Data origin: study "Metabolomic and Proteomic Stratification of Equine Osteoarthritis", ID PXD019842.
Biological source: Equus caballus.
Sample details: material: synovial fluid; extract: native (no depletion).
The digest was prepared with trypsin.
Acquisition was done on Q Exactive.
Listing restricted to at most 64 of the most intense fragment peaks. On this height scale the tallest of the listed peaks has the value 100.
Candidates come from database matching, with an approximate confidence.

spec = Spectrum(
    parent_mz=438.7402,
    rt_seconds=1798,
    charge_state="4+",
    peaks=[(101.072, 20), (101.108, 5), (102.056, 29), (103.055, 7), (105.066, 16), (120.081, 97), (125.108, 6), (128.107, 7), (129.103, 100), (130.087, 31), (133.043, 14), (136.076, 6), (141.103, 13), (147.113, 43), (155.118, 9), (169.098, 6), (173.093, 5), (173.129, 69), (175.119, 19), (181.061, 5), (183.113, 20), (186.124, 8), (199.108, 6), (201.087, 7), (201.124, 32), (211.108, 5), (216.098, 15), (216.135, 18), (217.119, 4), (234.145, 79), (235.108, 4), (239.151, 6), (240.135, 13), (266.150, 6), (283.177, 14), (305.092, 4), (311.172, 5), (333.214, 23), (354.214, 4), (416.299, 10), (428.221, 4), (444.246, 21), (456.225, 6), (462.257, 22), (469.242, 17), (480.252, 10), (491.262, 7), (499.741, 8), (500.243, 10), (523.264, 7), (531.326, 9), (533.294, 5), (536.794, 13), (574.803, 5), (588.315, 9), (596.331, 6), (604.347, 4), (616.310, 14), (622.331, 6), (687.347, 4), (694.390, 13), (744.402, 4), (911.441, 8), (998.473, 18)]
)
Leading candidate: LSQKFPK[Carbamidomethyl]ADFAEVSK
Match probability: 0.45
Could also be: LSQKFPKAD[Carbamidomethyl]FAEVSK (0.25)
The doubt is over which residue is modified.
Observed mass: 1750.932 Da
What each peak is (best match): 101.072 = Q immonium | 101.108 = K immonium | 102.056 = E immonium | 120.081 = F immonium | 129.103 = y1-H2O | 130.087 = y1-NH3 | 147.113 = y1 | 173.093 = internal-AE-CO | 173.129 = a2 | 183.113 = b2-H2O | 201.087 = internal-AE | 201.124 = b2 | 216.098 = internal-SQ | 216.135 = y2-H2O | 217.119 = y2-NH3 | 234.145 = y2 | 283.177 = internal-PK[Carbamidomethyl] | 311.172 = b3-H2O | 333.214 = y3 | 354.214 = internal-PK[Carbamidomethyl]A | 444.246 = y4-H2O | 462.257 = y4 | 469.242 = internal-PK[Carbamidomethyl]AD | 491.262 = internal-SQKF | 533.294 = y5 | 536.794 = b9 2+ | 574.803 = y10 2+ | 604.347 = b5 | 616.310 = internal-PK[Carbamidomethyl]ADF | 687.347 = internal-PK[Carbamidomethyl]ADFA